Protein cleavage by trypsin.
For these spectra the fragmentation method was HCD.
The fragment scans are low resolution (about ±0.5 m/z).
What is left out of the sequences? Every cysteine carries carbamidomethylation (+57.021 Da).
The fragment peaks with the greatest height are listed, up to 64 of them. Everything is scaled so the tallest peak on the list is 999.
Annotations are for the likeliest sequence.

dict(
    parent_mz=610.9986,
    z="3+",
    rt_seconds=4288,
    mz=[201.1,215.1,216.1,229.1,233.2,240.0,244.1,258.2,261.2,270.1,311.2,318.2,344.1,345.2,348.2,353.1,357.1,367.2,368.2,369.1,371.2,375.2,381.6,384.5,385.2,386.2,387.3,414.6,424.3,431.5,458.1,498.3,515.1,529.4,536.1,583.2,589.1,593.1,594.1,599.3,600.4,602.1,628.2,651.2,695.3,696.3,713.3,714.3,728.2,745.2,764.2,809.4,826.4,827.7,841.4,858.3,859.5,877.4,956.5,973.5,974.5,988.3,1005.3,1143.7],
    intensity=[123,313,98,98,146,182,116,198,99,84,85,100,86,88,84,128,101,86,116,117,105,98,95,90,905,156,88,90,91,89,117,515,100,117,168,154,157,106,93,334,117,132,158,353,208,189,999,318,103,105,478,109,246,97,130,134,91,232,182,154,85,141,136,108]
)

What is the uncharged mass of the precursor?
From (m/z − 1.00728) × 3 we get 1829.974 Da.

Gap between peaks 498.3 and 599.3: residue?
The interval measures 101.0 and matches threonine (T), residue mass 101.0.

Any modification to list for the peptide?
No, none.

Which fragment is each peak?
385.2 = y3 +PIR | 498.3 = y4 +I | 599.3 = y5 +T | 713.3 = y6 +N | 357.1 = y6^2 | 826.4 = y7 +I | 973.5 = y8 +F | 1143.7 = y10 +GL | 215.1 = b2 +DV | 344.1 = b3 +E | 458.1 = b4 +N | 589.1 = b5 +M | 745.2 = b7 +VG | 858.3 = b8 +L | 1005.3 = b9 +F | 270.1 = y2-H2O | 368.2 = y3-NH3 | 956.5 = y8-NH3 | 728.2 = b7-NH3 | 809.4 = y7-NH3 or y14^2 | 386.2 = y3 M+1 | 600.4 = y5 M+1 | 714.3 = y6 M+1 | 859.5 = b8 M+1 | 974.5 = y8 M+1

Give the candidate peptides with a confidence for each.
1. DVENMVGLFINTIPIR, very strong

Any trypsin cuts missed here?
Zero.